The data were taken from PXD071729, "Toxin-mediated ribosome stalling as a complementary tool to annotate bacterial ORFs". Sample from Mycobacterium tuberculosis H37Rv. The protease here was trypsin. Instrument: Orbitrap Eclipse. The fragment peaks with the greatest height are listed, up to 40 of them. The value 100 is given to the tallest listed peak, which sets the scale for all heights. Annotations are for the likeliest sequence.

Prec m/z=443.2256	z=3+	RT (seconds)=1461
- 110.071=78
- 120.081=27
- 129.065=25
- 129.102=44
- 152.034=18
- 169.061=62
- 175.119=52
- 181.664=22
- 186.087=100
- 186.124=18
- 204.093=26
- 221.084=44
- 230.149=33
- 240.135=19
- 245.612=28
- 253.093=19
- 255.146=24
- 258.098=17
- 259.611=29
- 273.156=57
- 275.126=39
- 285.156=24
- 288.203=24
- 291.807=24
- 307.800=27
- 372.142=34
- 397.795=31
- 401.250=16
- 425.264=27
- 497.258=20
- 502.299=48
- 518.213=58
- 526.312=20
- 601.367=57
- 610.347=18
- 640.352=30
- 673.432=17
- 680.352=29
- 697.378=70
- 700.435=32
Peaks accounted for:
ion	m/z
imm H	110.071
y1	175.119
y4-NH3++	255.146
b4++	259.611
b2	275.126
internal IGN	285.156
y2	288.203
b3-H2O	372.142
y3	425.264
b4	518.213
y4	526.312
y5	640.352
y6-NH3	680.352
y6	697.378
Peptide call: HHDQIGNTHLR [near certain]
Molecular formula: C55H86N22O17 | Precursor error: +0.6 ppm | Explained intensity: 39% | Bonds covered: 8 of 10 | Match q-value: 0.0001 | Protein's organism: Mycobacterium tuberculosis | Observed mass: 1326.655 Da